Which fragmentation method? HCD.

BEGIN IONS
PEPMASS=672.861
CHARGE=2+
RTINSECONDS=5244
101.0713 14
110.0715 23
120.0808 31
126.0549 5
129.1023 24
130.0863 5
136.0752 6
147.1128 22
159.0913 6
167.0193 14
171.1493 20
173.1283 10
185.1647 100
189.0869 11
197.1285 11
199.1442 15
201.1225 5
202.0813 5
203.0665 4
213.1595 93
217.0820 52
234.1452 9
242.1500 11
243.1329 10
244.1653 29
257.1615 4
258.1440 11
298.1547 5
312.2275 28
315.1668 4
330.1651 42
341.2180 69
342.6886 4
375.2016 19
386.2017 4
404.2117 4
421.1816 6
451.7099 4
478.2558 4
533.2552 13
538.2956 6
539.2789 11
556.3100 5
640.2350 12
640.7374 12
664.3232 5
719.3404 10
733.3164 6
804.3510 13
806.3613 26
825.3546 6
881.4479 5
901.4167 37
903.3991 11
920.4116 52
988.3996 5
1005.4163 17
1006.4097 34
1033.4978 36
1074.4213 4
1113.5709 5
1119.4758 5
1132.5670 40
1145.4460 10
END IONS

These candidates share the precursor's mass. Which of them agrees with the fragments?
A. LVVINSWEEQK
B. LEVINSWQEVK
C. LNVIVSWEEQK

Best fit: A
The matched b and y ions number 10 for A, 2 for B and 5 for C.

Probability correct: 99%
Labelled peaks: {"101.0713": "Imm-Q", "129.1023": "y1-H2O", "130.0863": "y1-NH3", "147.1128": "y1", "159.0913": "Imm-W", "171.1493": "int(VV-CO)", "185.1647": "a2", "199.1442": "int(VV)", "202.0813": "int(NS)", "213.1595": "b2", "257.1615": "y2-H2O", "258.1440": "y2-NH3", "312.2275": "b3", "315.1668": "int(INS)", "386.2017": "y3-H2O", "404.2117": "y3", "451.7099": "y7-H2O^2", "533.2552": "y4", "719.3404": "y5", "806.3613": "y6", "903.3991": "y7-NH3", "920.4116": "y7", "1033.4978": "y8", "1132.5670": "y9"}